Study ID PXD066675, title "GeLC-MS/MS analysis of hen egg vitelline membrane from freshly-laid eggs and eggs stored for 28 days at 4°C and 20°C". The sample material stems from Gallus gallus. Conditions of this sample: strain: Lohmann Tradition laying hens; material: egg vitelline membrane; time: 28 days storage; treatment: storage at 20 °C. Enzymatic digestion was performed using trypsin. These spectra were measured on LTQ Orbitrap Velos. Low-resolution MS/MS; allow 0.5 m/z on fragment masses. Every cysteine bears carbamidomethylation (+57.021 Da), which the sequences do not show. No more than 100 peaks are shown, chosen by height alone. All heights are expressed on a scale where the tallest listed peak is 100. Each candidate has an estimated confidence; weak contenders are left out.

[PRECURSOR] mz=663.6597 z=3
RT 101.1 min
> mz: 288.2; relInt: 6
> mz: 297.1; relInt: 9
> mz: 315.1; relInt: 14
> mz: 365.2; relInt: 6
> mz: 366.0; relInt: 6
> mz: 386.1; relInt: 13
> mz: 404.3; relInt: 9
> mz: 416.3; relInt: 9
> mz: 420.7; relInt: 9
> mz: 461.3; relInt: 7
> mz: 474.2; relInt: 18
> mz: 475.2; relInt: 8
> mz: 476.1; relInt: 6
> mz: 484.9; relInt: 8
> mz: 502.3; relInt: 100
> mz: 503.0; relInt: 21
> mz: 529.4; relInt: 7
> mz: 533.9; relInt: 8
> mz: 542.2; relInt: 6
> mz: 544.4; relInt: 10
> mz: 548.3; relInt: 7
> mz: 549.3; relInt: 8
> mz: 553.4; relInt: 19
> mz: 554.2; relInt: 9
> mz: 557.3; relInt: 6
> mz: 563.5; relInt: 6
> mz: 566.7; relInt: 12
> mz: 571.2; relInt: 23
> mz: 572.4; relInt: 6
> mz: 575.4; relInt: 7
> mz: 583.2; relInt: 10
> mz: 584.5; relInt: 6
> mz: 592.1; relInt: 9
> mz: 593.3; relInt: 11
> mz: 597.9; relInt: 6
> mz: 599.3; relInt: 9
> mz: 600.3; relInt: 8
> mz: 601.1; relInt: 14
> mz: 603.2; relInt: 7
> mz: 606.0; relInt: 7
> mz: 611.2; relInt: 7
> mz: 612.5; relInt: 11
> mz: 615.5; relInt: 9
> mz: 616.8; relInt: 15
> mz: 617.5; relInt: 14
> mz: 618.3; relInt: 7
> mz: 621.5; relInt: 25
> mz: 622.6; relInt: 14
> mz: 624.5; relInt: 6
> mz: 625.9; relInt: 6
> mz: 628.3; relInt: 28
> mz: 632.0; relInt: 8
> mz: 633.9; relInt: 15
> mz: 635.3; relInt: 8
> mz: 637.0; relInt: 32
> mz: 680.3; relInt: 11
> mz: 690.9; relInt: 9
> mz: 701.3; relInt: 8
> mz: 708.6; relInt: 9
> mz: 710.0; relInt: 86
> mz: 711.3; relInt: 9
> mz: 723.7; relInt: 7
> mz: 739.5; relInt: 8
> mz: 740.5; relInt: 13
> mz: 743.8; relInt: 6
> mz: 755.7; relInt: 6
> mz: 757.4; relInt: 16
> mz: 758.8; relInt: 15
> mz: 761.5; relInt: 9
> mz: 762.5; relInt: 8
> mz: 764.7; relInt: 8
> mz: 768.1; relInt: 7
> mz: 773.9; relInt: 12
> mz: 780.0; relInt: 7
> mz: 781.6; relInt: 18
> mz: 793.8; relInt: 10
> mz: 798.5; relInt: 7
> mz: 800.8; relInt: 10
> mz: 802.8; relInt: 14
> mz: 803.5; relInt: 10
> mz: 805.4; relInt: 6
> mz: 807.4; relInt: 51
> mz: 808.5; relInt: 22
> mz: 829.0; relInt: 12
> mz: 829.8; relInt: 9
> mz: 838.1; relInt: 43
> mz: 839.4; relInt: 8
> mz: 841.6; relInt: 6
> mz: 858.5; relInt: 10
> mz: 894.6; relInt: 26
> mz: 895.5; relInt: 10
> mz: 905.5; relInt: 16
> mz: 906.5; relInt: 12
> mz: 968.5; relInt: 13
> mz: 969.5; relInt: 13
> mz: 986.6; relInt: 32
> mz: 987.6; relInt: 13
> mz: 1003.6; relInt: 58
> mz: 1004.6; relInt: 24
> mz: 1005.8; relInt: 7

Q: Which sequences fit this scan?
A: NSIAGQWTQPVWM[+15.9949]GELR - 0.99

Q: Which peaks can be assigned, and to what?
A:
| m/z | ion |
|---|---|
| 502.3 | y8(2+) |
| 710.0 | y11(2+) |
| 1003.6 | y8 |
| 807.4 | y6 |
| 838.1 | y14(2+) |
| 986.6 | b9 |
| 894.6 | y15(2+) |
| 621.5 | y5 |
| 1004.6 | y8 isotope |
| 571.2 | b6 |
| 808.5 | y6 isotope |
| 474.2 | y4 |
| 757.4 | b7 |
| 616.8 | y10(2+) |
| 315.1 | b3 |
| 987.6 | b9 isotope |
| 386.1 | b4 |
| 773.9 | y12(2+) |
| 858.5 | b8 |
| 592.1 | b11(2+) |
| 572.4 | b6 isotope |
| 288.2 | y2 |

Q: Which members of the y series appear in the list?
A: y2, y4, y5, y6, y8, y10, y11, y12, y14 and y15.

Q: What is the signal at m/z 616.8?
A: The peak at m/z 616.8 is the ion y10(2+), which here means the last 10 residues (TQPVWMGELR), charge 2+.

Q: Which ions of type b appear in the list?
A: b3, b4, b6, b7, b8, b9 and b11.

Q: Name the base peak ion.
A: At m/z 502.3 the ion is y8(2+), which denotes the last 8 residues (PVWMGELR), charge 2+.